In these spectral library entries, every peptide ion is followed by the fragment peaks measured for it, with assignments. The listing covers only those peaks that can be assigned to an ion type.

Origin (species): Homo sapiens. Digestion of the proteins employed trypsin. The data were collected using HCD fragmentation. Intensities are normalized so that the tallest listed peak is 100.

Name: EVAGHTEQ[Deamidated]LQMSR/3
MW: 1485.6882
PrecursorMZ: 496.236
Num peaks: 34
104.053 13 imm M
110.071 92 imm H
112.087 10 imm R-NH3
158.093 26 y1-NH3
175.119 92 y1
195.088 33 internal GH
201.123 70 a2
203.103 15 internal TE-CO
211.107 11 b2-H2O
231.098 14 internal TE
239.114 13 internal HT
245.124 25 y2-NH3
252.123 11 y4-H2O²⁺
262.150 44 y2
266.123 23 internal AGH
367.172 13 internal AGHT
393.191 100 y3
476.225 32 b5-H2O
503.241 14 y4-H2O
504.222 46 y4-NH3
521.249 91 y4
556.759 26 y9-H2O²⁺
565.767 11 y9²⁺
577.270 23 b6-H2O
585.271 11 y10-H2O²⁺
620.789 13 y11-H2O²⁺
629.795 10 y11²⁺
634.333 32 y5
706.311 36 b7-H2O
763.371 20 y6
835.359 73 b8-H2O
892.418 25 y7
976.448 9 y8-NH3
993.466 40 y8
Chance of being right: 0.99

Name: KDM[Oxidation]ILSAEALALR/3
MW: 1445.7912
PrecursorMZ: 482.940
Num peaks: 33
131.083 5 internal SA-CO
157.136 23 internal AL-CO
158.094 5 y1-NH3
159.079 8 internal SA
173.094 4 internal AE-CO
175.121 45 y1
183.115 5 internal LS-H2O
185.131 14 internal AL
201.089 11 internal AE
201.126 4 internal LS
244.132 4 b2
256.170 5 internal ALA
263.072 3 internal DM[Oxidation]
271.180 9 y2-NH3
288.206 29 y2
352.690 3 b6²⁺
359.244 100 y3
376.159 4 internal DM[Oxidation]I
391.168 3 b3
472.331 78 y4
476.262 3 a4
504.256 25 b4
543.369 78 y5
617.340 15 b5
654.406 11 y6-H2O
672.411 29 y6
686.359 12 b6-H2O
704.373 6 b6
743.440 4 y7
775.408 11 b7
830.484 10 y8
904.447 9 b8
975.486 4 b9
Chance of being right: 0.99

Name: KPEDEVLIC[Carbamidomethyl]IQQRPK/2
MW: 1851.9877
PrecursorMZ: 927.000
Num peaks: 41
129.102 25 y1-H2O
199.108 10 internal PE-CO
209.129 13 b2-NH3
226.155 24 b2
227.103 16 internal PE
337.188 35 b3-H2O
342.129 36 internal PED
344.147 9 internal DEV
355.198 17 b3
400.268 15 y3
452.215 12 b4-H2O
470.224 24 b4
471.172 53 internal PEDE
473.188 6 internal EDEV
521.796 6 y8²⁺
528.329 14 y4
570.240 37 internal PEDEV
581.259 7 b5-H2O
599.269 12 b5
656.383 31 y5
670.338 19 a6
680.327 9 b6-H2O
683.326 21 internal PEDEVL
698.335 30 b6
769.465 28 y6
783.424 11 a7
796.416 11 b13-H2O²⁺
811.418 28 b7
862.953 35 y14²⁺
912.474 9 y7-NH3
917.995 21 parent-H2O²⁺
918.491 44 parent-NH3²⁺
924.512 10 b8
929.498 100 y7
1042.581 83 y8
1155.666 98 y9
1254.732 39 y10
1383.779 30 y11
1498.801 39 y12
1627.848 34 y13
1724.898 37 y14
Chance of being right: 0.99